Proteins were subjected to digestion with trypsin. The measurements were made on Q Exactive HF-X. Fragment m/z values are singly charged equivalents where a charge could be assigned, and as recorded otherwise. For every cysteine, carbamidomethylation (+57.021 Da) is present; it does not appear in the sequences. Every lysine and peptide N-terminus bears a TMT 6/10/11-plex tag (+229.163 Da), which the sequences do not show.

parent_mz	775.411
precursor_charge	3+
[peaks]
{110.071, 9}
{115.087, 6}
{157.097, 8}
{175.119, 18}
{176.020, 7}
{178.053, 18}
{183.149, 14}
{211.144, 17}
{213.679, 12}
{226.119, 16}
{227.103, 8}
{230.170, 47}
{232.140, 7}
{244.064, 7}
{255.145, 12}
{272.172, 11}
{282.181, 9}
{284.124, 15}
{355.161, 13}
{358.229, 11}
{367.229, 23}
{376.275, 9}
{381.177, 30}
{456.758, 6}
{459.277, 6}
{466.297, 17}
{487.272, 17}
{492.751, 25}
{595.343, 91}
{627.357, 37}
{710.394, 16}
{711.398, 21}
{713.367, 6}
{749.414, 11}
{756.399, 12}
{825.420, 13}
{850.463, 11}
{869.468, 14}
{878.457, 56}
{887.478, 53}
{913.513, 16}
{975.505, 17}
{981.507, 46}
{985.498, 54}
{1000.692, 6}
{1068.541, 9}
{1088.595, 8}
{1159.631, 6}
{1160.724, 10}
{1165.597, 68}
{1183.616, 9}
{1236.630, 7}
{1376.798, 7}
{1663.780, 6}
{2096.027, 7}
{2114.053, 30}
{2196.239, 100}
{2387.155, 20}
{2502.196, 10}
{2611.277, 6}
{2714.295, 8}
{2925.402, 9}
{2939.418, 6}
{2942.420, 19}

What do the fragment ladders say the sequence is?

Taking the precursor at m/z 775.411 with its charge of 3+, we get a neutral mass of 2323.211 Da.

y ladder, starting at 19.018 for water plus a proton, read from the C-terminus:
y1 175.119: +156.101 = R
y2 232.140: +57.021 = G
y ion 627.357: +395.217 = a stretch of undetermined residues
y ion 756.399: +129.042 = E
y ion 981.507: +225.108 = a gap that could be P + Q
y ion 1068.541: +87.034 = S
y ion 1165.597: +97.056 = P
y ion 1236.630: +71.033 = A
Subtract the last y ion from the whole peptide (MH+): 1087.59 = a stretch of undetermined residues

Here is the b series, read from the N-terminus and starting from a proton (1.007):
b1 367.229: +366.222 = H with the terminal +229.16
b2 466.297: +99.068 = V
b3 595.343: +129.046 = E
b5 749.414: +154.071 = a gap that could be G + P
b6 878.457: +129.043 = E
b7 975.505: +97.048 = P
b8 1088.595: +113.090 = L/I
b9 1159.631: +71.036 = A

Partial sequence: HVE[154.071 Da]EPLAPS[225.108 Da]E[395.217 Da]GR. Read L as L or I.

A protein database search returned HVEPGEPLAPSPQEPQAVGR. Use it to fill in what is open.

- PG: calculated 154.074, observed 154.071
- PQ: calculated 225.111, observed 225.108
- PQAV: calculated 395.217, observed 395.217
Whole peptide: calculated 2323.212 Da, measured 2323.211.

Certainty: 0.99
Assignments:
imm. H	110.071
y1	175.119
whole tag	230.170
y2	232.140
PLA internal	282.181
EPG internal	284.124
PQE internal	355.161
b1	367.229
PGEP internal	381.177
b2	466.297
b3	595.343
y6	627.357
b5	749.414
y7	756.399
a6	850.463
b6	878.457
b7	975.505
y9	981.507
y10	1068.541
b8	1088.595
b9	1159.631
y11	1165.597
y12	1236.630